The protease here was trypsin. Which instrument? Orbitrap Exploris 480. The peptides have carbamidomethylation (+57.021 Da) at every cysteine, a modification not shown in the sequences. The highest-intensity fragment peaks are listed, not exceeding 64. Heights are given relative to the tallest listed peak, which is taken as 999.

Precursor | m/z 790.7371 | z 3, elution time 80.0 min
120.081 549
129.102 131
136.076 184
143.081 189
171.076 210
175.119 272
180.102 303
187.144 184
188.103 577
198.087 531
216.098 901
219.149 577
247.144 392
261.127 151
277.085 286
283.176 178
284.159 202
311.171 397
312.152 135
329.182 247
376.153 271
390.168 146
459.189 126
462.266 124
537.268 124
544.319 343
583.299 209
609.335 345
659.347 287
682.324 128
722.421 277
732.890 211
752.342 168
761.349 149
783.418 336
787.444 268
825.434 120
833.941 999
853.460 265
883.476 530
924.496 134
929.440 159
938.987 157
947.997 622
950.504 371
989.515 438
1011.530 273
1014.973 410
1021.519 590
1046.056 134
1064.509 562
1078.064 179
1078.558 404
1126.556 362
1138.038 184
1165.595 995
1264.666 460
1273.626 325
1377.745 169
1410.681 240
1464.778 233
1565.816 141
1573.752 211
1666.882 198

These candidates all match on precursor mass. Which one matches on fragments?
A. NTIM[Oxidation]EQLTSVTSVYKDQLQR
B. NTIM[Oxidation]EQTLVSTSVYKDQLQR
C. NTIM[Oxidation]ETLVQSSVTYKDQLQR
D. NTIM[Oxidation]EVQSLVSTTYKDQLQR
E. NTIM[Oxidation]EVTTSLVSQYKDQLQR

E

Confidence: near certain, 99%
Identified fragments:
| m/z | ion |
|---|---|
| 136.076 | Y immonium |
| 175.119 | y1 |
| 188.103 | a2 |
| 198.087 | b2-H2O |
| 216.098 | b2 |
| 261.127 | internal-IM[Oxidation] |
| 277.085 | internal-M[Oxidation]E |
| 311.171 | b3-H2O |
| 312.152 | b3-NH3 |
| 329.182 | b3 |
| 376.153 | internal-M[Oxidation]EV |
| 390.168 | internal-IM[Oxidation]E |
| 459.189 | b4-NH3 |
| 544.319 | y4 |
| 583.299 | y9^2+ |
| 659.347 | y5 |
| 732.890 | y12^2+ |
| 783.418 | y13^2+ |
| 787.444 | y6 |
| 825.434 | y14-NH3^2+ |
| 833.941 | y14^2+ |
| 883.476 | y15^2+ |
| 938.987 | y16-H2O^2+ |
| 947.997 | y16^2+ |
| 950.504 | y7 |
| 989.515 | y17-CH4SO^2+ |
| 1021.519 | y17^2+ |
| 1046.056 | y18-CH4SO^2+ |
| 1078.064 | y18^2+ |
| 1078.558 | y8 |
| 1165.595 | y9 |
| 1264.666 | y10 |
| 1377.745 | y11 |
| 1464.778 | y12 |
| 1565.816 | y13 |
| 1666.882 | y14 |